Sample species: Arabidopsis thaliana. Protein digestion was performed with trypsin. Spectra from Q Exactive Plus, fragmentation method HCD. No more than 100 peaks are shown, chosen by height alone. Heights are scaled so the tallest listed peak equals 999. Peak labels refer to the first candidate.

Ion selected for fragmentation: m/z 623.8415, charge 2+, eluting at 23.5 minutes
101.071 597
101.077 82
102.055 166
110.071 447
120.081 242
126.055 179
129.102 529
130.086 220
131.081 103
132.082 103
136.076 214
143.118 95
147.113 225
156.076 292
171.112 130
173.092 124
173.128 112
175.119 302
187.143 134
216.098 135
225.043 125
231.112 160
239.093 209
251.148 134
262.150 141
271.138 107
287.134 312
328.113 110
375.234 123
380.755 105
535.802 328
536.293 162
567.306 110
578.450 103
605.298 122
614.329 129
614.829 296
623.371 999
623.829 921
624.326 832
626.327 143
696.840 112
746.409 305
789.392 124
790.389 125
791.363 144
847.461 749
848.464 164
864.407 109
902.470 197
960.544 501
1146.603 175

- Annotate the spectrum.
    175.119 y1
  262.150 y2
  375.234 y3
  746.409 y5
  847.461 y6
  960.544 y7
  287.134 b3
  535.802 y8-H2O++
  536.293 y8-NH3++
  131.081 a2
  614.829 p-H2O++
  101.071 Imm-Q
  102.055 Imm-E
  848.464 y6 iso1

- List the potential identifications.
  ASQLTEK(+114.04)ISR
Confidence in the match: 99%
Lower-ranked matches: n/a

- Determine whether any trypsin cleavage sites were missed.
  Missed sites: 0.

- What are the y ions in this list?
  y1, y2, y3, y5, y6 and y7.

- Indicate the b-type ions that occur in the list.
  b3.